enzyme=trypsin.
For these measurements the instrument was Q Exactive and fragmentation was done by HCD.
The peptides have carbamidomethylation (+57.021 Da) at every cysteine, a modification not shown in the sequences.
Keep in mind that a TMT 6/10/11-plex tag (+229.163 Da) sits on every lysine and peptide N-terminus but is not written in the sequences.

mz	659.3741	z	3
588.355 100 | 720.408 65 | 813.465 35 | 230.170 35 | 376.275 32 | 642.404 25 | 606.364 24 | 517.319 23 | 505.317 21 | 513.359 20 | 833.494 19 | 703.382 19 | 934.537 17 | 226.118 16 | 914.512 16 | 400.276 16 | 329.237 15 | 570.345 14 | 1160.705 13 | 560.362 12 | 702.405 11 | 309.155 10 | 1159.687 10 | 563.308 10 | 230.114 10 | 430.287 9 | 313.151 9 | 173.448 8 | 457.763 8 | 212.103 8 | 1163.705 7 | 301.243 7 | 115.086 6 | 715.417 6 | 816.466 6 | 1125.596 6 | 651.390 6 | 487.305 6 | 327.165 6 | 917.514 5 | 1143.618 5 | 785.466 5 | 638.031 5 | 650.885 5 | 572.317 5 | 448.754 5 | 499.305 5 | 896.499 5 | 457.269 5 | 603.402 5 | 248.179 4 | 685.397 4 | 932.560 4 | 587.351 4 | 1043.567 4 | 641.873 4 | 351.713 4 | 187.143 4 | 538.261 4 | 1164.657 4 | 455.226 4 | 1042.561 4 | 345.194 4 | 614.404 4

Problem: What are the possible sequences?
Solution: SISAPQTQTINTEK
Confidence: very strong
Competing matches: none in contention

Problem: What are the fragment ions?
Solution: b4 588.36 | y4 720.41 | b6 813.47 | intact tag 230.17 | y1 376.28 | y3 606.36 | b3 517.32 | y2 505.32 | y5 833.49 | y4-NH3 703.38 | y6 934.54 | int. PQ 226.12 | b7 914.51 | b4-H2O 570.35 | a4 560.36 | int. PQT-H2O 309.16 | int. QT 230.11 | b2 430.29 | int. QT-H2O 212.10 | y5-NH3 816.47 | y2-H2O 487.31 | int. PQT 327.17 | y6-NH3 917.51 | b9 1143.62 | a6 785.47 | b3-H2O 499.31 | b7-H2O 896.50 | b8 M+1 1043.57 | int. PQTQ 455.23 | b8 1042.56

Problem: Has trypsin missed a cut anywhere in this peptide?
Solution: There are none.